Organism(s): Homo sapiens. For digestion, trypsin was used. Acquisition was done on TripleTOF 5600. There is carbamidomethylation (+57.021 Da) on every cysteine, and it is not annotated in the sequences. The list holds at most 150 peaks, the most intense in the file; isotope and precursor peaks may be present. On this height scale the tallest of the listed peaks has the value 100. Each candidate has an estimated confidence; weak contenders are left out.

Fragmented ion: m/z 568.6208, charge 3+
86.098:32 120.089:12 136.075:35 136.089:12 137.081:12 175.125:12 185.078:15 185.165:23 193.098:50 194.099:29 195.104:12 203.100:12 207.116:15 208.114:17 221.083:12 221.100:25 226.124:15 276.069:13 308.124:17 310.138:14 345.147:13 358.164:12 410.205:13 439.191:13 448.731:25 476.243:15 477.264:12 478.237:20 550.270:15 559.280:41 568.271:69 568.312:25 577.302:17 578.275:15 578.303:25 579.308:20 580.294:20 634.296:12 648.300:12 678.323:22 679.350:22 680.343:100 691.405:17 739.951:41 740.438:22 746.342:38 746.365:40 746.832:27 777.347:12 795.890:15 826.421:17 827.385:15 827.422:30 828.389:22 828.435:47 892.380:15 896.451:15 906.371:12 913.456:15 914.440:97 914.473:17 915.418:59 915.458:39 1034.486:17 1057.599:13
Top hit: LVTENLKEEPMESGK - high, 90%
PTMs: none
Error: -2.5 ppm
Cleavages seen: 7 of 14
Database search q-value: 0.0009
Protein: Anoctamin-10 (ANO10, Q9NW15)
Position in protein: 642-656
Peak labels:
* 648.300 = y_6
* 777.347 = y_7
* 906.371 = y_8
* 1034.486 = y_9
* 746.365 = y_13++
* 795.890 = y_14++
* 577.302 = b_10++
* 137.081 = y_3-H2O++
* 185.165 = a_2
* 86.098 = immonium L/I